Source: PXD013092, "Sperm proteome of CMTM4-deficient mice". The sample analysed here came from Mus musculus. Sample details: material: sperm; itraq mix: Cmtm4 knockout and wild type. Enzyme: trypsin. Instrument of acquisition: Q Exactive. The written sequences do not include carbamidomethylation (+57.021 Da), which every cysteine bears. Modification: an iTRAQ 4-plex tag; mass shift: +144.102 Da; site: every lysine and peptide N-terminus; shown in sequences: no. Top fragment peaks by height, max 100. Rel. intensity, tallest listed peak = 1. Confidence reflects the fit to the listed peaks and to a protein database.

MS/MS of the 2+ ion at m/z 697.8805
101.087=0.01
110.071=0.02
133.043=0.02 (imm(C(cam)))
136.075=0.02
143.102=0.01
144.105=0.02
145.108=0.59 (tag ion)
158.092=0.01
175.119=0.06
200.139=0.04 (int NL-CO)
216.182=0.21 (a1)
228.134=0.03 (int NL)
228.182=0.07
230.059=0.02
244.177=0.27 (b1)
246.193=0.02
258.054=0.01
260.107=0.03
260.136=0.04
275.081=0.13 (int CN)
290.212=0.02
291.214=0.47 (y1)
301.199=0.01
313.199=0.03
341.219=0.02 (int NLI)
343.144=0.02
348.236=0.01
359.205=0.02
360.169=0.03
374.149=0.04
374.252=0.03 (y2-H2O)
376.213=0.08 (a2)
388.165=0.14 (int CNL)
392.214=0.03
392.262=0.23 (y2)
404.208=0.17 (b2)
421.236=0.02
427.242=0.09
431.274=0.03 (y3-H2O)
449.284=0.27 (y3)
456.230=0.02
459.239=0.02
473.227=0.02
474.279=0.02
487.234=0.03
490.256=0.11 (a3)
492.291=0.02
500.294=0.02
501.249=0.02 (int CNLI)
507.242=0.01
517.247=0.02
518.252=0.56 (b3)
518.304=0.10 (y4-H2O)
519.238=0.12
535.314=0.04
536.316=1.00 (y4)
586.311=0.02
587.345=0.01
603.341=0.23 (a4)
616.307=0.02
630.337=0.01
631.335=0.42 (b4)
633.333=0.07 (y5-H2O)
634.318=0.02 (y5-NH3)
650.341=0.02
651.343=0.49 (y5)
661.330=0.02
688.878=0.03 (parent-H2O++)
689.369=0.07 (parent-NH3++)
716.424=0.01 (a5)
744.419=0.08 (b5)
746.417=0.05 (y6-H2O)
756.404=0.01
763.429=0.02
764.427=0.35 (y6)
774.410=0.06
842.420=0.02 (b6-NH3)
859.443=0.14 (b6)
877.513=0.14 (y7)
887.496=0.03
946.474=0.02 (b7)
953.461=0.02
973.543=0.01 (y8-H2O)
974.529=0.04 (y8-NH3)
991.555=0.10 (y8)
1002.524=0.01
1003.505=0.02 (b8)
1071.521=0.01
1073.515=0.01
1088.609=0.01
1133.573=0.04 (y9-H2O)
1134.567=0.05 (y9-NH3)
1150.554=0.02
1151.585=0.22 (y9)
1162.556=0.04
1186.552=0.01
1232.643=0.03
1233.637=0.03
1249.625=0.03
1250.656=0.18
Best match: VCNLIDSGTK
Assignment confidence: 0.99
Other candidates: none in contention
Modified residues: only the fixed ones
Monoisotopic mass: 1393.7479 Da
Error: -1.0 ppm
Matched intensity: 81%
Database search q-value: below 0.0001
Protein match: Methylmalonate-semialdehyde/malonate-semialdehyde dehydrogenase [acylating], mitochondrial (Aldh6a1, Q9EQ20)
Location: 367-376
Taxon: Mus musculus
Precursor neutral mass: 1393.746 Da